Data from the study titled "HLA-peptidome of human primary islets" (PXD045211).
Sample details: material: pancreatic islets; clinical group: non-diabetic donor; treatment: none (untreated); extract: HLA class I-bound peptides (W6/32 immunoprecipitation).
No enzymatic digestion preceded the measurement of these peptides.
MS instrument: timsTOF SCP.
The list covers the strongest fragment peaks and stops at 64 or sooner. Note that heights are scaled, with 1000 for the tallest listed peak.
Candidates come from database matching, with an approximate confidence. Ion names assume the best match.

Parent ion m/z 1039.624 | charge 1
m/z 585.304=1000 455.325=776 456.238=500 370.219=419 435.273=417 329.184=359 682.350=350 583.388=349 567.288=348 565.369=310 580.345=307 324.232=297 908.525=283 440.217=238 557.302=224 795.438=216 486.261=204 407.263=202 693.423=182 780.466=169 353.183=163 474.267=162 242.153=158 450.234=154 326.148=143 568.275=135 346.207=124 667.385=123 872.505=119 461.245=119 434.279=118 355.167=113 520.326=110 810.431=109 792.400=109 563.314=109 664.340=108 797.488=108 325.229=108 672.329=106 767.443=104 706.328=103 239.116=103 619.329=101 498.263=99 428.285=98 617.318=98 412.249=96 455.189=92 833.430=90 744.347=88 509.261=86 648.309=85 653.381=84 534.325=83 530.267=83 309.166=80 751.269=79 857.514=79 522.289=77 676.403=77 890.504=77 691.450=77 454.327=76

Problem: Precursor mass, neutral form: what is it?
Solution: The calculation (m/z − 1.00728) × 1 returns 1038.617 Da.

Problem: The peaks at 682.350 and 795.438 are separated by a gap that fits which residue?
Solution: The gap equals 113.088 and corresponds to leucine or isoleucine (L/I), which has a residue mass of 113.084.

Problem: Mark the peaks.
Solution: 455.325 [y4+], 583.388 [y5+], 329.184 [b3+], 585.304 [b5+], 682.350 [b6+], 795.438 [b7+], 908.525 [b8+], 440.217 [b4-NH3+], 567.288 [b5-H2O+], 568.275 [b5-NH3+], 664.340 [b6-H2O+], 890.504 [b8-H2O+], 557.302 [a5+], 767.443 [a7+], 324.232 [internal-PLL], 498.263 [internal-QLQQ]

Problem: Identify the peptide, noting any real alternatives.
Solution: SQLQQPLLI
Estimated probability: 99%
Could also be: n/a

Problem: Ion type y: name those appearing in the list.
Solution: y4 and y5.

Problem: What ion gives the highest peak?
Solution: The peak at m/z 585.304 is the ion b5+, which here means the first 5 residues (SQLQQ), charge 1+.